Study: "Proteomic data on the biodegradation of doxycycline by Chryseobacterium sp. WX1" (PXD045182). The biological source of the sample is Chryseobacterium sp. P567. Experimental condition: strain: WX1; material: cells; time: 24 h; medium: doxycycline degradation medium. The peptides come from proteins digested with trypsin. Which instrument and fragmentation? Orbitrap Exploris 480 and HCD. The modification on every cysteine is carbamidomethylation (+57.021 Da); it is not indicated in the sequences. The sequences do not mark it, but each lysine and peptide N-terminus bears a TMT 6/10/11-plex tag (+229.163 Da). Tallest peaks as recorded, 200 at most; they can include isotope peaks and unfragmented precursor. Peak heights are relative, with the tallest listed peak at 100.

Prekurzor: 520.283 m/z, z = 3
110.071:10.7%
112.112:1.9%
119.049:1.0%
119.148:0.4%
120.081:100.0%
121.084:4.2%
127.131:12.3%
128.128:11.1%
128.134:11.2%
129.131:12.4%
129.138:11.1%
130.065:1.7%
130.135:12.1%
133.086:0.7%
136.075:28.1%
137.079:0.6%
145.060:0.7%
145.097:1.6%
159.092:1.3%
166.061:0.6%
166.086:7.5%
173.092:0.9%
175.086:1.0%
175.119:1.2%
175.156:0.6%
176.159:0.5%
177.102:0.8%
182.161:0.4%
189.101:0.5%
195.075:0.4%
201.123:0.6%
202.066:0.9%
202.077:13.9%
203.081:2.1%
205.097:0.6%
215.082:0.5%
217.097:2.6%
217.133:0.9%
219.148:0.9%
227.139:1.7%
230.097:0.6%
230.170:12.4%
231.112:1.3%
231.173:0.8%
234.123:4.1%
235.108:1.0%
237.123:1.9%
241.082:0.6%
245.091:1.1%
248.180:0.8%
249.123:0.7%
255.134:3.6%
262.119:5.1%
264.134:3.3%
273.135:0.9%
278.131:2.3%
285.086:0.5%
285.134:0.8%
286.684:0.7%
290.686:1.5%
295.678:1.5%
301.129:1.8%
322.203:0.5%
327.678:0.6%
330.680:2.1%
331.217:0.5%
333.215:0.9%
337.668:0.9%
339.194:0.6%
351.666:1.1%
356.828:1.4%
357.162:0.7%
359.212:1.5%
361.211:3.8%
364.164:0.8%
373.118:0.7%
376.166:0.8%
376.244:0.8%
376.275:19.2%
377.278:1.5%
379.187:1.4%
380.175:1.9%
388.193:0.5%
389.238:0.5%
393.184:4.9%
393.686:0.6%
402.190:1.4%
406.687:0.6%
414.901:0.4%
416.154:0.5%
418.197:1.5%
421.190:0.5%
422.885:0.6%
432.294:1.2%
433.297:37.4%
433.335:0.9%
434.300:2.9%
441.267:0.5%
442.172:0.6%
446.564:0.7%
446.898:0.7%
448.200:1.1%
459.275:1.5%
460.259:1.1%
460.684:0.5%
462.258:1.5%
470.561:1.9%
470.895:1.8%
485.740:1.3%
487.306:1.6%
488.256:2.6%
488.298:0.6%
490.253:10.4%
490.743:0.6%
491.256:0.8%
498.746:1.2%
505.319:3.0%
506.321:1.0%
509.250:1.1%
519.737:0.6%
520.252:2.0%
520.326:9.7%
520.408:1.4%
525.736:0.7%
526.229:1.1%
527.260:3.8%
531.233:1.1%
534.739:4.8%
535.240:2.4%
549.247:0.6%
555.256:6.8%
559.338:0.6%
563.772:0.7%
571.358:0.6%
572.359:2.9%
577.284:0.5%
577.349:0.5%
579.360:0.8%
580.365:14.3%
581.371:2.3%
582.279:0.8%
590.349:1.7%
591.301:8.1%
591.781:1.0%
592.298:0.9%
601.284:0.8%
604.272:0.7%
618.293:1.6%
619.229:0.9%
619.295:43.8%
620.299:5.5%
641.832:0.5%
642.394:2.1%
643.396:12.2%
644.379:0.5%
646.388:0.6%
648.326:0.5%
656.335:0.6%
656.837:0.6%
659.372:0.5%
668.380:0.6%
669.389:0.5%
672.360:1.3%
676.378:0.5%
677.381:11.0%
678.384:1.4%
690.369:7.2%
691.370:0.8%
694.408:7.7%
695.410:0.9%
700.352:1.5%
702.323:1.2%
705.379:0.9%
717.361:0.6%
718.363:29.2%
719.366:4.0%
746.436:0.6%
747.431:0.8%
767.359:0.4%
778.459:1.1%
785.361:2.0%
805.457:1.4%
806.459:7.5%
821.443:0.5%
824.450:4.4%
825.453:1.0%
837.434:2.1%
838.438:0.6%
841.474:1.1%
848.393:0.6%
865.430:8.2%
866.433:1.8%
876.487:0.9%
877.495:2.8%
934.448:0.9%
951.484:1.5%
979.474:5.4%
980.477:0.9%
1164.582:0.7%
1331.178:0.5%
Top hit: MEEVFNFGK, probability 0.99
Modifications: only the fixed ones
Chemical formula: C66[13C]8H113N13[15N]2O19S
Monoisotopic mass: 1557.8267 Da
Explained intensity: 63%
Cleavages seen: 8 of 8
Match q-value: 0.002
Protein: 3'-5' exonuclease (EU348_05530, A0A411DJZ2)
Explained peaks: 376.275 = y_1 | 433.297 = y_2 | 580.365 = y_3 | 290.686 = y_3++ | 694.408 = y_4 | 841.474 = y_5 | 361.211 = b_1 | 490.253 = b_2 | 619.295 = b_3 | 718.363 = b_4 | 865.430 = b_5 | 979.474 = b_6 | 677.381 = y_4-NH3 | 339.194 = y_4-NH3++ | 824.450 = y_5-NH3 | 601.284 = b_3-H2O | 700.352 = b_4-H2O | 333.215 = a_1 | 462.258 = a_2 | 591.301 = a_3 | 690.369 = a_4 | 837.434 = a_5 | 951.484 = a_6 | 177.102 = FG-CO internal | 205.097 = FG internal | 234.123 = FN-CO internal | 262.119 = FN internal | 120.081 = immonium F | 230.170 = intact tag | 127.131 = reporter ion | 128.128 = reporter ion | 128.134 = reporter ion | 129.131 = reporter ion | 129.138 = reporter ion | 130.135 = reporter ion | 121.084 = immonium F isotope | 231.173 = intact tag isotope | 377.278 = y_1 isotope | 434.300 = y_2 isotope | 491.256 = b_2 isotope | 581.371 = y_3 isotope | 620.299 = b_3 isotope | 678.384 = y_4-NH3 isotope | 691.370 = a_4 isotope | 695.410 = y_4 isotope | 719.366 = b_4 isotope | 825.453 = y_5-NH3 isotope | 838.438 = a_5 isotope | 866.433 = b_5 isotope | 980.477 = b_6 isotope